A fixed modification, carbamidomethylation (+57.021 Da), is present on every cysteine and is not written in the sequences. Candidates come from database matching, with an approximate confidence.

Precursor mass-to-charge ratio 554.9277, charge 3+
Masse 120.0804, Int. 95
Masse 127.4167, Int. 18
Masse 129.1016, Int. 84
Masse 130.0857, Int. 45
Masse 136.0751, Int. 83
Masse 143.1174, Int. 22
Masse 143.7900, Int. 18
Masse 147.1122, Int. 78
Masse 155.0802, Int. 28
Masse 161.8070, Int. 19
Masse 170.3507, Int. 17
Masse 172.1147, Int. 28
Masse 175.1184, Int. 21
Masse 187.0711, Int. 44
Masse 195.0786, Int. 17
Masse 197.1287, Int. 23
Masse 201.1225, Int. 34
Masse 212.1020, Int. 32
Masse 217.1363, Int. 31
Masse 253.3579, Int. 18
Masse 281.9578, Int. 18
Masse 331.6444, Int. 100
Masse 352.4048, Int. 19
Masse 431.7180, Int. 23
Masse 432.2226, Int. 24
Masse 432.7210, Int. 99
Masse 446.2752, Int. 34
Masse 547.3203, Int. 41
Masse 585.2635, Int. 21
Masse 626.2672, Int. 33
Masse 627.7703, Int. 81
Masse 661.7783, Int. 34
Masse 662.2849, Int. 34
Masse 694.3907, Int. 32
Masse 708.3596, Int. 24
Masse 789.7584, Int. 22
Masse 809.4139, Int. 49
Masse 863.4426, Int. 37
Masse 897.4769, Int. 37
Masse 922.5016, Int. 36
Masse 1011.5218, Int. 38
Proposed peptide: AGLVAPDETTFNYVK, carrying a calcium ion in place of two protons (+37.947 Da) at an undetermined site, 40%
Fragment annotation:
* 120.0804 = F immonium
* 129.1016 = y1-18
* 136.0751 = Y immonium
* 147.1122 = y1
* 130.0857 = y1-17
* 662.2849 = b7
* 661.7783 = y11^2
* 626.2672 = y10^2

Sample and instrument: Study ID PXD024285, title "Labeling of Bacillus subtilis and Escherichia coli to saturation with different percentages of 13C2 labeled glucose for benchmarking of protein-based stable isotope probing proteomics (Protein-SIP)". Species in the dataset: Escherichia coli and Bacillus subtilis subsp. subtilis 6051-HGW. Benchmark for protein-based stable isotope probing: Escherichia coli and Bacillus subtilis pure cultures were grown to saturation labeling with glucose in which 0 to 10% was replaced by single-carbon labeled 13C2 glucose (eight levels, triplicate cultures). Proteomes were measured to test algorithms estimating 13C content of peptides. Sample conditions: strain: K12; material: cells; medium: M9 minimal medium with glucose; treatment: glucose-2-13C labeling; dose: 0% 13C2 glucose (natural abundance). Protein cleavage by trypsin. Note that the data were acquired on Q Exactive Plus with HCD fragmentation.